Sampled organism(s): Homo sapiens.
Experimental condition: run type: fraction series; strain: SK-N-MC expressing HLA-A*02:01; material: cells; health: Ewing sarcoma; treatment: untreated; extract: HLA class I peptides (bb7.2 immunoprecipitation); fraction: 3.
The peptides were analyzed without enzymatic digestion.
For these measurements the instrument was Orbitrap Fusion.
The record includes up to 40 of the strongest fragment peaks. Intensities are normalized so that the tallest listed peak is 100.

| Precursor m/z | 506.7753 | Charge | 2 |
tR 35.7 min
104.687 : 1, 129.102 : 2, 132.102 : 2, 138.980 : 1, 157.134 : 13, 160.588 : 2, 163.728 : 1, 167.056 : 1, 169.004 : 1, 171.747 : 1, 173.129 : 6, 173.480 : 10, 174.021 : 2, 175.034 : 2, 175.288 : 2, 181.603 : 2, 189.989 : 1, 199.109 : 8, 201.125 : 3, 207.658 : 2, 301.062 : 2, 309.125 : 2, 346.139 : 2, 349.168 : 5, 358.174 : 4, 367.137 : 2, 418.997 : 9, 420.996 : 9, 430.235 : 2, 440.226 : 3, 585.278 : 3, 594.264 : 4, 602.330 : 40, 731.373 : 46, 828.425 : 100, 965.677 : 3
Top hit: ALPEGRQEL
Chance of being right: 95%
Alternatives: nothing close
Cleavages seen: 4 of 8
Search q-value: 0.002
Organism: Homo sapiens
Observed mass: 1011.536 Da
Stretches of unproven order: A1-L2, G5-E8
Annotated peaks:
y1: 132.102
a2: 157.134
int(PEGR): 440.226
y5: 602.330
y6: 731.373
y7: 828.425